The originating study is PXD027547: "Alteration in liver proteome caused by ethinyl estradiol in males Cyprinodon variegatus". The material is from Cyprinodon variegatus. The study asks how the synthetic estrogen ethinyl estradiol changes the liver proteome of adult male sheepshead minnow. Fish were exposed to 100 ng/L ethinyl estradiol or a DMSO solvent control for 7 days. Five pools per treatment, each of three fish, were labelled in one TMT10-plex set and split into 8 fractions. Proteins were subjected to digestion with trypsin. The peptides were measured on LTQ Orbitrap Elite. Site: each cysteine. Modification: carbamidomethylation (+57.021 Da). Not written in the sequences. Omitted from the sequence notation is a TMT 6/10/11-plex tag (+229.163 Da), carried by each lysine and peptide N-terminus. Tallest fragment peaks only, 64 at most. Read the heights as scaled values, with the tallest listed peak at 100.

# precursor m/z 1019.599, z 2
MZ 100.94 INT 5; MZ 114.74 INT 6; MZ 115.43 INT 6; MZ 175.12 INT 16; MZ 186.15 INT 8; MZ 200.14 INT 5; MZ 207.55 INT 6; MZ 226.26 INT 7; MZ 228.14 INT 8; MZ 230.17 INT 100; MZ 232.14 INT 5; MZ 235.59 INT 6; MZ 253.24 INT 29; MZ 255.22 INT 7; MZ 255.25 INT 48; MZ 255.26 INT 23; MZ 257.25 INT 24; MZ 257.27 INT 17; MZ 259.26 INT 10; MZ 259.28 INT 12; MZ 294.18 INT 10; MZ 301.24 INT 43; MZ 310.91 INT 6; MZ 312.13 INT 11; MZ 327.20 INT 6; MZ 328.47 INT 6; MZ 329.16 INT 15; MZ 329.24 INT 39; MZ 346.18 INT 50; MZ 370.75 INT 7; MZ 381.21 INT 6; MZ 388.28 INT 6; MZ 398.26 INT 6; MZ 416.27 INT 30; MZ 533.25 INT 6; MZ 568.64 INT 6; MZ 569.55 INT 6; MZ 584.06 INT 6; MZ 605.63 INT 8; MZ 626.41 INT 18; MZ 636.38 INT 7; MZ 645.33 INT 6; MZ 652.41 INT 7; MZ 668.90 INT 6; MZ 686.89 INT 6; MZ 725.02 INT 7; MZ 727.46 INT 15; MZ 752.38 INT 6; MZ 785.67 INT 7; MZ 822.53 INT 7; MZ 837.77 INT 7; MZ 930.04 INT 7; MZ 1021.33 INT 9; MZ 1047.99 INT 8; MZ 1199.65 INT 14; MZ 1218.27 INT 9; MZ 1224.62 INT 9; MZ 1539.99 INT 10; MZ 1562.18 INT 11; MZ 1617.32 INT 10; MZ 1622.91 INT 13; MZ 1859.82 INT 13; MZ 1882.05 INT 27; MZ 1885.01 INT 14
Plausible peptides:
* VSPLTINLINVLADNGR | 99%
Modified residues: only the fixed ones
Chemical formula: C87[13C]4H157N24[15N]O27
Monoisotopic mass: 2037.1785 Da
Intensity explained: 44%
Bonds covered: 8 of 16
From protein: ATP synthase peripheral stalk subunit OSCP, mitochondrial (A0A3Q2D994)
Organism: Cyprinodon variegatus
Stretches of unproven order: P3-L4, I6-V11, L12-D14
Peaks accounted for: 175.12 y1; 230.17 whole tag; 232.14 y2; 301.24 a1; 327.20 int(INV); 329.16 y3-NH3; 329.24 b1; 346.18 y3; 388.28 a2; 398.26 b2-H2O; 416.27 b2; 626.41 b4; 645.33 y6; 652.41 int(PLTINL); 727.46 b5; 822.53 b6-H2O; 1622.91 y15